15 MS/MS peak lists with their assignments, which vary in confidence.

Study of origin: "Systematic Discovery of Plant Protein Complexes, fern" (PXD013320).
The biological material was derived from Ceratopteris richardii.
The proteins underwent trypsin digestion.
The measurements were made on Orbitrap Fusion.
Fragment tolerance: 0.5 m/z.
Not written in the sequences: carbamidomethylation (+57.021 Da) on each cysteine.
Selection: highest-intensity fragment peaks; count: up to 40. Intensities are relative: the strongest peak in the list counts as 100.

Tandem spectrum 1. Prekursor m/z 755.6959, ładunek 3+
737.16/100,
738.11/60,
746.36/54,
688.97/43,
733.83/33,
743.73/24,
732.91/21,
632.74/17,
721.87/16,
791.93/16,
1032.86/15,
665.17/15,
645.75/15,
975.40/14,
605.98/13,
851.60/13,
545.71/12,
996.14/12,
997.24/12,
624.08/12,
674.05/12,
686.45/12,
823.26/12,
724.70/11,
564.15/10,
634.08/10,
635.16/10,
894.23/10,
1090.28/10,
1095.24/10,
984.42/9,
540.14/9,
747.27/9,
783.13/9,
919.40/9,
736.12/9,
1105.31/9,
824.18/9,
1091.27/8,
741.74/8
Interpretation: ALLLEDGATETQEASATSNTDK - probable
Source protein: polyribonucleotide nucleotidyltransferase (KP509_07G039700, A0A8T2UBI6); Measured neutral mass: 2264.066 Da
Interpreted peaks: 721.87 b14++, 665.17 y6, 851.60 b17++, 686.45 b13++, 823.26 y8, 564.15 y5, 894.23 y9, 984.42 y19++, 540.14 b5, 736.12 y7, 741.74 y14++

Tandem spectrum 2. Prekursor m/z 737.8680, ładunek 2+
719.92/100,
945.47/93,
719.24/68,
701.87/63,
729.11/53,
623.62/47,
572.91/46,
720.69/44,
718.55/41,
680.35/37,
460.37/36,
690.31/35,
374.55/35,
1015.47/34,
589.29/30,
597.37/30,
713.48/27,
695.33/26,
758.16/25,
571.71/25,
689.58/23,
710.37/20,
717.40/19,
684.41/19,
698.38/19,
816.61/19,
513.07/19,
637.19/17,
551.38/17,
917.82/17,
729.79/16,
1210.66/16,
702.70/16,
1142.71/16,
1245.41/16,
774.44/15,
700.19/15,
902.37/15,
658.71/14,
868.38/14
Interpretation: DLSTIEVQEPDTK - confident
Source protein: Uncharacterized protein (KP509_37G060700, A0A8T2Q9V6); Measured neutral mass: 1473.721 Da
Interpreted peaks: 945.47 y8, 729.11 precursor-H2O++, 680.35 y12++, 460.37 y4, 1015.47 b9, 589.29 y5, 717.40 y6, 816.61 y7, 868.38 b8-H2O

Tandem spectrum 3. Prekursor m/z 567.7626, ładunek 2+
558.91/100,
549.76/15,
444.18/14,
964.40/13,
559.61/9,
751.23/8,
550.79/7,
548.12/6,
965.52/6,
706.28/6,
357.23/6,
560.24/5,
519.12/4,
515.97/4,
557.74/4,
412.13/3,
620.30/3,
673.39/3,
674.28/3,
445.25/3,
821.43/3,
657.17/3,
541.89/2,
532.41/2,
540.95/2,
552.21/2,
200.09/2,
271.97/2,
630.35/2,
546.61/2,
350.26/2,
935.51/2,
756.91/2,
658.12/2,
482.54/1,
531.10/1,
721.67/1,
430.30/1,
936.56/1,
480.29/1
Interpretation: QADNFDPTAR - probable
Source protein: Ribulose bisphosphate carboxylase/oxygenase activase, chloroplastic (KP509_28G002100, A0A8T2RAF7); Measured neutral mass: 1133.511 Da
Interpreted peaks: 558.91 precursor-H2O++, 444.18 y4, 548.12 a5, 706.28 y6, 412.13 b4-NH3, 673.39 b6-H2O, 445.25 y4 isotope, 200.09 b2

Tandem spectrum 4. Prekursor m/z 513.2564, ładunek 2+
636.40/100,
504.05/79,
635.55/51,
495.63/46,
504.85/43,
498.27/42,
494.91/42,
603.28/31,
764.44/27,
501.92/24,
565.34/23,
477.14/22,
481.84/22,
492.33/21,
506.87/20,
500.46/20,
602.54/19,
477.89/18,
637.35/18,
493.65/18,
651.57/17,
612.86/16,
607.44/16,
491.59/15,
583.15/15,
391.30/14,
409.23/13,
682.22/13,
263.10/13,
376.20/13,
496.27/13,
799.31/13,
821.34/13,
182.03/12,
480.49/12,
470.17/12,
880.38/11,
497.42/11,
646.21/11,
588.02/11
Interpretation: FGGELFEAR - confident
Source protein: homogentisate 1,2-dioxygenase (KP509_01G064800, A0A8T2VH88); Measured neutral mass: 1024.498 Da
Interpreted peaks: 504.05 precursor-H2O++, 635.55 y5, 764.44 y6, 651.57 b6, 391.30 b4, 821.34 y7

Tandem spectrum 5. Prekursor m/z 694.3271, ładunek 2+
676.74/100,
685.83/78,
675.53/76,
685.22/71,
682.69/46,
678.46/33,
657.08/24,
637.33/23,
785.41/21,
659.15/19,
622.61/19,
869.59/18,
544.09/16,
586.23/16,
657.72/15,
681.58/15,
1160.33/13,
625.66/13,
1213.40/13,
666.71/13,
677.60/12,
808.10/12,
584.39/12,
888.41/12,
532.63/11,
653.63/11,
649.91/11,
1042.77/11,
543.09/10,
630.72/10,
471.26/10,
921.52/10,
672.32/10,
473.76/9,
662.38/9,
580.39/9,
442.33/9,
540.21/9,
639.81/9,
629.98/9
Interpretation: QVEVM[Oxidation]MNGPGPGR - probable
Measured neutral mass: 1386.640 Da
Interpreted peaks: 685.22 precursor-H2O++, 785.41 y8, 586.23 b5-NH3, 1160.33 y11, 1213.40 b12, 888.41 b8-NH3, 540.21 y6

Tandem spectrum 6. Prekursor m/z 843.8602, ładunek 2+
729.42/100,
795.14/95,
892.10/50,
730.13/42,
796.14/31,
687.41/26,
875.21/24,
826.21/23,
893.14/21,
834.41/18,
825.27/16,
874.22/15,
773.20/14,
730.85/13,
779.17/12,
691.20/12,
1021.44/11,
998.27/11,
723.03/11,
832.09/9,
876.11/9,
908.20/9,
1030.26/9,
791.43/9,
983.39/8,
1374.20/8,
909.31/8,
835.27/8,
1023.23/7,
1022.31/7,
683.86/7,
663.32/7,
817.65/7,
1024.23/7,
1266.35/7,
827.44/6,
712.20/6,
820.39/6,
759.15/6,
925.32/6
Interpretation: SWFNEDLPTSSSETS - probable
Source protein: Rhodanese domain-containing protein (KP509_11G085200, A0A8T2U0A0); Measured neutral mass: 1685.706 Da
Interpreted peaks: 795.14 y8, 892.10 b7, 796.14 y8 isotope, 875.21 b7-NH3, 893.14 b7 isotope, 874.22 b7-H2O, 779.17 b6, 876.11 b7-NH3 isotope, 908.20 y9, 1023.23 y10, 1266.35 y12

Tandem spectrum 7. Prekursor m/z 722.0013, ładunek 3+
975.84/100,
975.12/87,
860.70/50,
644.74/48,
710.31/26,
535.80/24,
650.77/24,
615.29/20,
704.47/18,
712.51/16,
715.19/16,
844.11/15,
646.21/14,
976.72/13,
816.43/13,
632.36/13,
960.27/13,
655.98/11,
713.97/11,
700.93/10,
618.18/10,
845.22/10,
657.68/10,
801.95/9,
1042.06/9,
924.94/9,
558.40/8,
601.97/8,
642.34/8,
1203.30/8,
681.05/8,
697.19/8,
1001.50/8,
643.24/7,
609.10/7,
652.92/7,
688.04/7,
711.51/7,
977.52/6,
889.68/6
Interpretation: TLTESEESSEKVEPDNQNK - confident
Source protein: Uncharacterized protein (KP509_34G055000, A0A8T2QK62); Measured neutral mass: 2162.982 Da
Interpreted peaks: 975.84 y17++, 860.70 y15++, 644.74 y11++, 650.77 y17+++, 715.19 y6, 844.11 y7, 618.18 y5, 845.22 y7 isotope, 924.94 y16++, 697.19 y6-H2O, 688.04 y12++

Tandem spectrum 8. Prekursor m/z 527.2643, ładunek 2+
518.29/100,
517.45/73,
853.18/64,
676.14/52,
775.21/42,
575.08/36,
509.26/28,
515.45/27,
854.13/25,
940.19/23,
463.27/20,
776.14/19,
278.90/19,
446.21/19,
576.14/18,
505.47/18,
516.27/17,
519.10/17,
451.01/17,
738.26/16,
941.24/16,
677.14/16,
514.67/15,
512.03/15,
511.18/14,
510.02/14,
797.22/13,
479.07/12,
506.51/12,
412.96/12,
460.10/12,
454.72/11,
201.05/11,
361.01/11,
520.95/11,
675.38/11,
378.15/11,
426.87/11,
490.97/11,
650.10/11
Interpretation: ISDYESAIR - confident
Source protein: Pre-mRNA-processing factor 39 (KP509_04G096600, A0A8T2V7E0); Measured neutral mass: 1052.514 Da
Interpreted peaks: 518.29 precursor-H2O++, 853.18 y7, 575.08 y5, 854.13 y7 isotope, 940.19 y8, 446.21 y4, 738.26 y6, 941.24 y8 isotope, 479.07 b4, 201.05 b2

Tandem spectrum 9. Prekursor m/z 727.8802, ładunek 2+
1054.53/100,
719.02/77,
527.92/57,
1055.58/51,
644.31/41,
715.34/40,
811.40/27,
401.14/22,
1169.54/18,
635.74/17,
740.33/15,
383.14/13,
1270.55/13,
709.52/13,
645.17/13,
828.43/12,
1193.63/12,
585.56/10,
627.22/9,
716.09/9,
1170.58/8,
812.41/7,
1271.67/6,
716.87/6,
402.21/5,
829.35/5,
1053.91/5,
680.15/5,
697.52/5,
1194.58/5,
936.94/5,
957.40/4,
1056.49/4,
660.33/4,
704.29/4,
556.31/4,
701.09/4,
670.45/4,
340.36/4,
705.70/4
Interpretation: LATDPEIAPWVDK - confident
Source protein: Plant heme peroxidase family profile domain-containing protein (KP509_09G055900, A0A8T2U0F1); Measured neutral mass: 1453.746 Da
Interpreted peaks: 1054.53 y9, 719.02 precursor-H2O++, 527.92 y9++, 1055.58 y9 isotope, 644.31 y5, 715.34 y6, 811.40 b8, 401.14 b4, 1169.54 y10, 635.74 y11++, 740.33 b7, 383.14 b4-H2O, 1270.55 y11, 645.17 y5 isotope, 828.43 y7, 1193.63 b11, 585.56 y10++, 627.22 b6, 1170.58 y10 isotope, 812.41 b8 isotope, 1271.67 y11 isotope, 402.21 b4 isotope, 829.35 y7 isotope, 1194.58 b11 isotope, 957.40 y8

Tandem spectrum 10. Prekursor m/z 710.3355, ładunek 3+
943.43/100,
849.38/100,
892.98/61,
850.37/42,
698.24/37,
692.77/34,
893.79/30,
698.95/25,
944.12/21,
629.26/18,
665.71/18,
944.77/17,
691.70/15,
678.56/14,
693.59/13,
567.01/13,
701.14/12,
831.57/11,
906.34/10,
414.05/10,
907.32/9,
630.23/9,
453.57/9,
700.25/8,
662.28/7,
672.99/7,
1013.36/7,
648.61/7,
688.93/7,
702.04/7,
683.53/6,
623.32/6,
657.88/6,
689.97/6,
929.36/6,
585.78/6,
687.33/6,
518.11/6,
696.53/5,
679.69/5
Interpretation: NETSPEDVGGM[Oxidation]HAASGILTAR - probable
Source protein: Pyruvate, phosphate dikinase (KP509_21G000900, A0A8T2S8S2); Measured neutral mass: 2127.985 Da
Interpreted peaks: 943.43 y19++, 849.38 y17++, 892.98 y18++, 629.26 y13++, 567.01 y17+++ or b11++, 414.05 b4-H2O or y13-H2O+++, 662.28 b13-H2O++, 929.36 b9

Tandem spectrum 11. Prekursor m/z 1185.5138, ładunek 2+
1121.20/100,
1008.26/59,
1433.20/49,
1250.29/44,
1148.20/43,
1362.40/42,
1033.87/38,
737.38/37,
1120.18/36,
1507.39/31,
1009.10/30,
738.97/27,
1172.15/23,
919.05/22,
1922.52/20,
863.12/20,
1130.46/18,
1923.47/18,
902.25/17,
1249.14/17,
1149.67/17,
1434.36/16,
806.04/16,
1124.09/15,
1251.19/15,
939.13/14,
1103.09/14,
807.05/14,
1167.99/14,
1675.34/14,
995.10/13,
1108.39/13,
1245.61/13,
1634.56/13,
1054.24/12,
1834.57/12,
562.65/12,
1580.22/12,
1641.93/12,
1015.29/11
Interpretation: [Gln->pyro-Glu]-QTEHEESLALEQENADDTEAK - probable
Source protein: Uncharacterized protein (KP509_34G055000, A0A8T2QK62); Measured neutral mass: 2369.013 Da
Interpreted peaks: 1121.20 b10, 1008.26 b9, 1433.20 y13, 1250.29 b11, 1362.40 y12, 1120.18 y10, 1507.39 b13, 1009.10 b9 isotope, 919.05 b8-H2O, 1922.52 b17, 863.12 y8, 1923.47 b17 isotope, 1249.14 y11, 1434.36 y13 isotope, 806.04 b7-H2O, 1251.19 b11 isotope, 1675.34 b15-NH3

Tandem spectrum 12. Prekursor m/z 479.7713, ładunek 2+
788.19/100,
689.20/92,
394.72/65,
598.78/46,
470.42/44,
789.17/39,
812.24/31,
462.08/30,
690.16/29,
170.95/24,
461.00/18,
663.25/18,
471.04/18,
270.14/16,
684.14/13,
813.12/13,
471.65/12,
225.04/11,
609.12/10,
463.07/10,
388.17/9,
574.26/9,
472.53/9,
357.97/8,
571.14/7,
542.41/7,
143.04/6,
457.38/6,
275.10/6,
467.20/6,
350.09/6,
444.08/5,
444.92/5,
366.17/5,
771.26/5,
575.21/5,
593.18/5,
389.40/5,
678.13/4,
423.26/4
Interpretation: GLVDWLQK - confident
Source protein: 50S ribosomal protein L12, chloroplastic (KP509_11G086700, A0A8T2TV37); Measured neutral mass: 957.528 Da
Interpreted peaks: 788.19 y6, 689.20 y5, 394.72 y6++, 470.42 precursor-H2O++, 789.17 y6 isotope, 812.24 b7, 690.16 y5 isotope, 170.95 b2, 270.14 b3, 684.14 b6, 813.12 b7 isotope, 388.17 y3, 574.26 y4, 571.14 b5, 143.04 a2, 275.10 y2, 771.26 y6-NH3

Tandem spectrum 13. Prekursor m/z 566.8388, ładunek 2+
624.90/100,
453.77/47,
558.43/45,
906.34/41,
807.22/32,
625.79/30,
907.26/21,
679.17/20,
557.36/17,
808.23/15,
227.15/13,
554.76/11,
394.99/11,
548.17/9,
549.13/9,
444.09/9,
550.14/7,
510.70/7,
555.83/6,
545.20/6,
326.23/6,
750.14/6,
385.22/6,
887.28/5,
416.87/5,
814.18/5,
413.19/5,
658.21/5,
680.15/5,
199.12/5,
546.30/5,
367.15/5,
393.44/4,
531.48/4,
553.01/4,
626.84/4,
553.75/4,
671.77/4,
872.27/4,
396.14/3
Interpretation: LLVGAGFQSLK - confident
Source protein: aspartyl aminopeptidase (KP509_02G090200, A0A8T2V8I4); Measured neutral mass: 1131.663 Da
Interpreted peaks: 453.77 y9++, 906.34 y9, 807.22 y8, 907.26 y9 isotope, 679.17 y6, 808.23 y8 isotope, 227.15 b2, 394.99 y8-H2O++, 326.23 b3, 750.14 y7, 658.21 b7, 680.15 y6 isotope, 199.12 a2

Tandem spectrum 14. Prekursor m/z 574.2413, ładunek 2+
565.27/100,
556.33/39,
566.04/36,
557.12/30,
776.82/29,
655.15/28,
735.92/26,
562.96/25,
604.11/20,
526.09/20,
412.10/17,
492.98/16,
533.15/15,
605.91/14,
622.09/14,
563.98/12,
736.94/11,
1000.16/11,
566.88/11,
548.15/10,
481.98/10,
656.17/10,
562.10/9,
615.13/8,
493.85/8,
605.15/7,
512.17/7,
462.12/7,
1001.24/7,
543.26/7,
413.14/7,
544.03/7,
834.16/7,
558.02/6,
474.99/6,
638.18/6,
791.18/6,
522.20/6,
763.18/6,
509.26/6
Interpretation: LNALNEDDDE - probable
Source protein: Large ribosomal subunit protein uL18 C-terminal eukaryotes domain-containing protein (KP509_24G049300, A0A8T2RV76); Measured neutral mass: 1146.468 Da
Interpreted peaks: 565.27 precursor-H2O++, 655.15 b6, 735.92 y6, 526.09 b5, 412.10 b4, 492.98 y4, 622.09 y5, 736.94 y6 isotope, 1000.16 b9, 656.17 b6 isotope, 1001.24 b9 isotope, 474.99 y4-H2O, 638.18 b6-NH3

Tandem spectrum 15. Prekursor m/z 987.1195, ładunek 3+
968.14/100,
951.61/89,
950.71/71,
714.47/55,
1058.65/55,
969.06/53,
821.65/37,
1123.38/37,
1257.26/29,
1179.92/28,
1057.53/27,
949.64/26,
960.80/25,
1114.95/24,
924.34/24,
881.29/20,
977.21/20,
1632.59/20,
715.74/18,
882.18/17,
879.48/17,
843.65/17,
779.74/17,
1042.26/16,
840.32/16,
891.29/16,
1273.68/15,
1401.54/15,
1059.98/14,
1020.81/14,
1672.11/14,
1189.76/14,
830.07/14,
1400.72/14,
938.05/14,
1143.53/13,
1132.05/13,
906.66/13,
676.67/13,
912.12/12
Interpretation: QASENALMTQDQQNDISGGEQPGGEVQK - possible
Measured neutral mass: 2958.337 Da
Interpreted peaks: 714.47 y7, 821.65 y16++, 1123.38 y21++ or b21++, 1179.92 y22++, 1057.53 b10-NH3, 1401.54 y14 isotope, 1189.76 b11, 1400.72 y14, 938.05 b17++